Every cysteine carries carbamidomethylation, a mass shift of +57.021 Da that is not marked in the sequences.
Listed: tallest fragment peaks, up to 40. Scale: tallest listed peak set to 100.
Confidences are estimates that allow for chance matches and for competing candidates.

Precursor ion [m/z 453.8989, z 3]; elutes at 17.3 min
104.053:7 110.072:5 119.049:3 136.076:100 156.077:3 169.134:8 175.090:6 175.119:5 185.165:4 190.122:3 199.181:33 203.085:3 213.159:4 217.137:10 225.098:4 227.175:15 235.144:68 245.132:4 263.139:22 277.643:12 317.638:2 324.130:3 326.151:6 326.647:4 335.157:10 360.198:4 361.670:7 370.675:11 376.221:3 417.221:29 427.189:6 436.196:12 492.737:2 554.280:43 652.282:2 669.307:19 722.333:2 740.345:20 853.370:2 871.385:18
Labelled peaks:
104.053: immonium M
110.072: immonium H
136.076: immonium Y
175.090: internal MA-28
175.119: y1
185.165: internal VL-28
199.181: internal LI-28
203.085: internal MA
213.159: internal VL
217.137: internal IM-28
227.175: internal LI
235.144: a2
245.132: internal IM
263.139: b2
277.643: y6^2
324.130: internal AN[Deamidated]H
326.647: y7-17^2
335.157: y7^2
360.198: y4
370.675: y8^2
376.221: b3
417.221: y5
436.196: y9^2
492.737: y10^2
554.280: y6
652.282: y7-17
669.307: y7
740.345: y8
871.385: y9
Sequences that fit:
1. YVLIMAN[Deamidated]HGGGAR (prob. 99%)
Formula: C59H94N18O17S
Error: -1.2 ppm
Cleavages seen: 9 of 12
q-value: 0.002
Measured neutral mass: 1358.675 Da
Stretches of unproven order: Y1-V2, G10-A12

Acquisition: Protease for the digest: trypsin. Instrument = Q Exactive HF; fragmentation = HCD.